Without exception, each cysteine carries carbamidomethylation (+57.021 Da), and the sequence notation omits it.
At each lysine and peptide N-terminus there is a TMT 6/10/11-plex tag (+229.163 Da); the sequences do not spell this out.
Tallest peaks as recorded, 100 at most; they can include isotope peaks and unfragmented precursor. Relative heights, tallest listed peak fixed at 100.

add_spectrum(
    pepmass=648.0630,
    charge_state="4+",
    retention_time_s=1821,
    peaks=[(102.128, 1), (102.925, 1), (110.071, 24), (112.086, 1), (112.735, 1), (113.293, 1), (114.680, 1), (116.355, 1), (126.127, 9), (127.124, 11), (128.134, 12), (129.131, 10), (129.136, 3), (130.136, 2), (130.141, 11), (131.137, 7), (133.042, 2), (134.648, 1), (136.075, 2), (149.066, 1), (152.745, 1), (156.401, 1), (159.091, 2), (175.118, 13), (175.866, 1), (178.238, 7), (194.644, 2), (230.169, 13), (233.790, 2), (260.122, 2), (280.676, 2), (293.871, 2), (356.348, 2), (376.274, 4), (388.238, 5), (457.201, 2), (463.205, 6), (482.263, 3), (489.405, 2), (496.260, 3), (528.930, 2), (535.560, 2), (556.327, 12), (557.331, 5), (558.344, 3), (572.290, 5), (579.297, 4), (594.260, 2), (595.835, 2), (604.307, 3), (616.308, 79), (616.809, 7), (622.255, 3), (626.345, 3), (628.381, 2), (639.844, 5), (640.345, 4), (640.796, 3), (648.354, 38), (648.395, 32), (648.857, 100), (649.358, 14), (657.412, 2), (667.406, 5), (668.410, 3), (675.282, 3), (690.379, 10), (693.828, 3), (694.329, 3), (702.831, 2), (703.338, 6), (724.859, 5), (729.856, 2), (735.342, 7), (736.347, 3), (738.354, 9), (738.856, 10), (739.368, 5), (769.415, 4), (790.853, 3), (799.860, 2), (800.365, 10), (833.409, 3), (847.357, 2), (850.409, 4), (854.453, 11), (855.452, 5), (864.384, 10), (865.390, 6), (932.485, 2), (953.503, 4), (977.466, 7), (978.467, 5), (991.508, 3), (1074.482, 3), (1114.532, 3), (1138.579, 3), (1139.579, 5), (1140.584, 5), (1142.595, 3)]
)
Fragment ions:
m/z 110.071: imm. H
m/z 112.086: imm. R-NH3
m/z 126.127: reporter ion
m/z 127.124: reporter ion
m/z 128.134: reporter ion
m/z 129.131: reporter ion
m/z 129.136: reporter ion
m/z 130.136: reporter ion
m/z 130.141: reporter ion
m/z 131.137: reporter ion
m/z 175.118: y1
m/z 230.169: cleaved tag
m/z 388.238: b2
m/z 496.260: b9^2
m/z 556.327: b4
m/z 557.331: b4 isotope
m/z 604.307: y5
m/z 693.828: y13^2
m/z 694.329: y13^2 isotope
m/z 702.831: b14^2
m/z 735.342: y6
m/z 736.347: y6 isotope
m/z 738.354: b15^2
m/z 738.856: b15^2 isotope
m/z 790.853: y15-H2O^2
m/z 799.860: y15^2
m/z 847.357: y7-NH3
m/z 854.453: b8
m/z 855.452: b8 isotope
m/z 864.384: y7
m/z 865.390: y7 isotope
m/z 977.466: y8
m/z 978.467: y8 isotope
m/z 991.508: b9
m/z 1114.532: y9
Putative IDs:
  ASPAPGSGHPDGSGAHLEMNSLDR, probability 99%
Formula: C104[13C]4H170N33[15N]O38S; Cleavages seen: 12 of 23; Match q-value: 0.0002; Protein match: Translocase of outer mitochondrial membrane 70 (TOMM70, A0ABI7X7H0); Protein's organism: Felis catus
Another precursor seems to contribute: NTIVTSYNR/2 at m/z 648.86, with b3 558.344, b4 657.412, y6 739.368, y8 953.503

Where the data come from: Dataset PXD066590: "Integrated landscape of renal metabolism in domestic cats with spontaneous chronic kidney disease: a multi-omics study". Species sampled: Felis catus. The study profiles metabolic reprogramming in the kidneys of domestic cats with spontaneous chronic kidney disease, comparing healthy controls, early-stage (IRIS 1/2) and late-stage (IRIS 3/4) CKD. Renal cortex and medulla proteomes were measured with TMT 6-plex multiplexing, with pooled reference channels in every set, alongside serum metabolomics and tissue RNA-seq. Sample conditions: material: kidney cortex. The digest was prepared with trypsin. Spectra were acquired on Orbitrap Fusion Lumos.